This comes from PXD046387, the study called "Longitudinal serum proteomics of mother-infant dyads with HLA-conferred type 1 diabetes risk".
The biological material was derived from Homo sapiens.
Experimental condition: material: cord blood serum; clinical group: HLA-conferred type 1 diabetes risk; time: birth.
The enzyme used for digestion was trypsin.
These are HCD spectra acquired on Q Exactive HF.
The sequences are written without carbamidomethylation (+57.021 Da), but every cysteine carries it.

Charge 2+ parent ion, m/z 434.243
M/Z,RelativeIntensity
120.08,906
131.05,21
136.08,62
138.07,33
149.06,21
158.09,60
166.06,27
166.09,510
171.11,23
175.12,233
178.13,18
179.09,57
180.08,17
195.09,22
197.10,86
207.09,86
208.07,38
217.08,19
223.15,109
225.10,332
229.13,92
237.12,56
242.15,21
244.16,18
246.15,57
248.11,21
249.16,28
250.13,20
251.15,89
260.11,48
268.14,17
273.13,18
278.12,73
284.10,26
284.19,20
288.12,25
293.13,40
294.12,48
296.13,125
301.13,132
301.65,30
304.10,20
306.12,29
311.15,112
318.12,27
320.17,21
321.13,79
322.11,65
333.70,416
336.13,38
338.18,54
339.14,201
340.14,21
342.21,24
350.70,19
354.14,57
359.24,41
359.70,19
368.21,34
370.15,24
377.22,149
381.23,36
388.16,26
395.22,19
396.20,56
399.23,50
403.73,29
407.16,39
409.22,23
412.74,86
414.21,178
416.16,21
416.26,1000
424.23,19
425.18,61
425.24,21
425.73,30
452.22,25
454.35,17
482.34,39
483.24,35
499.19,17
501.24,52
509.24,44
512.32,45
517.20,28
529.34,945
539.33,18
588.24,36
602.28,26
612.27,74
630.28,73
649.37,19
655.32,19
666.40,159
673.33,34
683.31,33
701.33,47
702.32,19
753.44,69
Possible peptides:
* [+43.0058]-ASHLGLAR [90%]
Calculated mass: 866.4722 Da
Share of listed intensity explained: 54%
Bonds covered: 7 of 7
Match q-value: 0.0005
Precursor neutral mass: 866.471 Da
Identified fragments: 158.09 (y(1)-17), 171.11 (internal-LG), 175.12 (y(1)), 197.10 (internal-SH-28), 207.09 (internal-SH-18), 223.15 (internal-HL-28), 225.10 (internal-SH), 229.13 (y(2)-17), 242.15 (internal-GLA), 246.15 (y(2)), 251.15 (internal-HL), 284.19 (internal-LGL), 311.15 (a(3)), 321.13 (b(3)-18), 333.70 (y(6)^2), 338.18 (b(7)-18^2), 339.14 (b(3)), 342.21 (y(3)-17), 359.24 (y(3)), 368.21 (y(7)-18^2), 377.22 (y(7)^2), 399.23 (y(4)-17), 416.26 (y(4)), 425.24 (p-18^2), 425.73 (p-17^2), 452.22 (b(4)), 509.24 (b(5)), 512.32 (y(5)-17), 529.34 (y(5)), 649.37 (y(6)-17), 666.40 (y(6)), 753.44 (y(7))